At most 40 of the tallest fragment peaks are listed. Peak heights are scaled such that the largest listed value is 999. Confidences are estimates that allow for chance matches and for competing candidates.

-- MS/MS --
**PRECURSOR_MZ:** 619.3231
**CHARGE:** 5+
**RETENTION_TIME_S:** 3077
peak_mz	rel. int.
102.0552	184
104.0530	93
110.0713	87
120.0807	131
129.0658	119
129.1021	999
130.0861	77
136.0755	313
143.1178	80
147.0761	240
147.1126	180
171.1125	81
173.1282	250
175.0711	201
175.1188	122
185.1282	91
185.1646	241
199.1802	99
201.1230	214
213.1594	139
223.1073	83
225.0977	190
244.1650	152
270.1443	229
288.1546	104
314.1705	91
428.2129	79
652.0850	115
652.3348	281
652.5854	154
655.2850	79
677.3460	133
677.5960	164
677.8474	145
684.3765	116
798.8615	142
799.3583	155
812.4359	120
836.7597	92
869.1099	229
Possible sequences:
- SSLVTPSISKEEILESSKDKEDGKTEAGK | 60%
Assignments:
m/z 147.1126: y1
m/z 836.7597: y23^3
m/z 869.1099: y24^3
m/z 175.0711: b2
m/z 288.1546: b3
m/z 129.1021: y1-H2O
m/z 130.0861: y1-NH3
m/z 270.1443: b3-H2O
m/z 147.0761: a2
m/z 102.0552: E immonium

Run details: Species sampled: Homo sapiens. Sample details: method: strong cation exchange fractionation; extract: strong cation exchange peptide fraction; fraction: SCX fraction 5. Enzymatic digestion was performed using trypsin. Frag. method: HCD.